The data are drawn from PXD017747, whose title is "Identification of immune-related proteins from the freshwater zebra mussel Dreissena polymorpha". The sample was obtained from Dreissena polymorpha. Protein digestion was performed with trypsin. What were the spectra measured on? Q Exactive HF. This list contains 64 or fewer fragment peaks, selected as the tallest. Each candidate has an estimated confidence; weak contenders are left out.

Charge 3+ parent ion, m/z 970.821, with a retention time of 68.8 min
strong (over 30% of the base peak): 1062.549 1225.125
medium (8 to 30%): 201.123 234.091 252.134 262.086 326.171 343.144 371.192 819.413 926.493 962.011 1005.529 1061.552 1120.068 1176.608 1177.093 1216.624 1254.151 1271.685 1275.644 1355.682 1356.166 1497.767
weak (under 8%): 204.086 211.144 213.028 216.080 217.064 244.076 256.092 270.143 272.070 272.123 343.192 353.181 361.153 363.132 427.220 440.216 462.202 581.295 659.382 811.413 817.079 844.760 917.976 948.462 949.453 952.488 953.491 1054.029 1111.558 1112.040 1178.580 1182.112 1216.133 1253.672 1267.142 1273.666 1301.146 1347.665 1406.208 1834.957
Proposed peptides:
#1 VTC(cam)TPLDNSAPTRPEPILEC(cam)SNGLLR: firm, 99%
Formula: C122H204N36O42S2; Calculated monoisotopic mass: 2909.4375 Da; Backbone bonds with an ion: 16 of 25; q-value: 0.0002
Peak assignments:
b2: 201.123
PL internal: 211.144
TC(cam)-CO internal: 234.091
TC(cam)-H2O internal: 244.076
APT-H2O internal: 252.134
TC(cam) internal: 262.086
APT internal: 270.143
PLD internal: 326.171
b3-H2O: 343.144
b3: 361.153
TC(cam)T internal: 363.132
TPLD internal: 427.220
PLDN internal: 440.216
b4: 462.202
y6: 659.382
y7: 819.413
y16-NH3++: 917.976
y16++: 926.493
y8: 948.462
y17-NH3++: 953.491
y17++: 962.011
y18++: 1005.529
y19-NH3++: 1054.029
y9: 1061.552
y19++: 1062.549
y20-NH3++: 1111.558
y20++: 1120.068
y21++: 1176.608
y22-H2O++: 1216.133
y22-NH3++: 1216.624
y22++: 1225.125
y11-H2O: 1253.672
y23-NH3++: 1267.142
y11: 1271.685
y23++: 1275.644
y24++: 1355.682
y25++: 1406.208
y13: 1497.767
y16-NH3: 1834.957